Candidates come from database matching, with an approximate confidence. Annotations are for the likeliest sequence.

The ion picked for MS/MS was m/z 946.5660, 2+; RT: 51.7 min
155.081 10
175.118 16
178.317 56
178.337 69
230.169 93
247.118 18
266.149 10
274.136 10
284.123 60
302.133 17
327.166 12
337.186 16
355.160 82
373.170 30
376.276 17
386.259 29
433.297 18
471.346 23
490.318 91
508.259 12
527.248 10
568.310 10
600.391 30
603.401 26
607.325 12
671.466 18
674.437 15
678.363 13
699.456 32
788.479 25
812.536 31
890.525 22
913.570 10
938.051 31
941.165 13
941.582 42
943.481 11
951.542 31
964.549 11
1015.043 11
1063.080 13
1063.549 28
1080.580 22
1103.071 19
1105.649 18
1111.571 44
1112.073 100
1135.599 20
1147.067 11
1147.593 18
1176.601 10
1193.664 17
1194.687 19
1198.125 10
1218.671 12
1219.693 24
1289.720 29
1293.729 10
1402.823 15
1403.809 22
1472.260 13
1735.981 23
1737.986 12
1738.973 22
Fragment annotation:
| m/z | ion |
|---|---|
| 230.169 | whole tag |
| 376.276 | y1 |
| 433.297 | y2 |
| 471.346 | b2 |
| 490.318 | y3 |
| 600.391 | b3 |
| 603.401 | y4 |
| 671.466 | a4 |
| 674.437 | y5 |
| 699.456 | b4 |
| 788.479 | y6 |
| 812.536 | b5 |
| 938.051 | p-NH3++ |
| 941.582 | b6 |
| 951.542 | y7 |
| 1063.549 | y8-NH3 |
| 1080.580 | y8 |
| 1193.664 | y9 |
| 1218.671 | b8 |
| 1289.720 | b9 |
| 1402.823 | b10 |
First choice: LK(tmt)EVLEYNAIGGK(tmt) (0.99)
Modified residues: a TMT 6/10/11-plex tag on K2 and a TMT 6/10/11-plex tag on K13
Calculated monoisotopic mass: 1891.1184 Da
Error: -0.5 ppm
Intensity explained: 40%
Backbone bonds with an ion: 11 of 12
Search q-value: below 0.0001
Protein: Farnesyl pyrophosphate synthase (FDPS, P14324)
Observed mass: 1891.117 Da
Stretches of unproven order: L1-K2

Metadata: Species of origin: Homo sapiens. The study tests whether reduced nicotinamide mononucleotide (NMNH) raises NAD+ and NADH more strongly than NMN and how it affects glycolysis, the TCA cycle and cell growth. Proteomics of human cultured cells treated with NMNH or control used TMT sixplex labelling, so each run holds a mix of conditions, apparently split into HPLC fractions. Digested with trypsin. Acquisition: HCD on Orbitrap Fusion Lumos.